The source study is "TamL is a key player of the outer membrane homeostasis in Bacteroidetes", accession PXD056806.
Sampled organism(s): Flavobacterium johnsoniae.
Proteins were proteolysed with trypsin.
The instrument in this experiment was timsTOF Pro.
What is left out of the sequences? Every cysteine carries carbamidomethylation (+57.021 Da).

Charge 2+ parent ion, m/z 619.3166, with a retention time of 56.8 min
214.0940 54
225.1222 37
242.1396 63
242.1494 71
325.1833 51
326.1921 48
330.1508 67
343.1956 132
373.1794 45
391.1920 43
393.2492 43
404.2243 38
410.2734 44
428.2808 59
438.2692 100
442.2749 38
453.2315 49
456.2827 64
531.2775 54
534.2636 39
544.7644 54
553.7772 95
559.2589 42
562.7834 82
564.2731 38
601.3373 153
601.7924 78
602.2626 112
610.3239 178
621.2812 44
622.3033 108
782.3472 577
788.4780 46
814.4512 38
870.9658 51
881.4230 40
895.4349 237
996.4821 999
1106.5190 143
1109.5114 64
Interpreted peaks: 391.19 -> y3 +TDR; 782.35 -> y6 +YPM; 895.43 -> y7 +L; 996.48 -> y8 +T; 562.78 -> y9^2 +Q; 242.15 -> b2 +IQ; 343.20 -> b3 +T; 456.28 -> b4 +L; 373.18 -> y3-18; 602.26 -> y5-17; 1106.52 -> y9-18; 553.78 -> y9-18^2; 225.12 -> b2-17; 325.18 -> b3-18; 438.27 -> b4-18; 601.34 -> b5-18; 330.15 -> PMT internal
Ranked matches:
- IQTLYPMTDR [high]
Chemical formula: C54H88N14O17S | Calculated mass: 1236.6173 Da | Share of listed intensity explained: 70% | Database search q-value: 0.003 | From protein: YaiO beta-barrel domain-containing protein (Fjoh_3923, A5FCY8) | Residues: 78-87 | Protein's organism: Flavobacterium johnsoniae | Observed mass: 1236.619 Da | Cleavage: one end was not made by the enzyme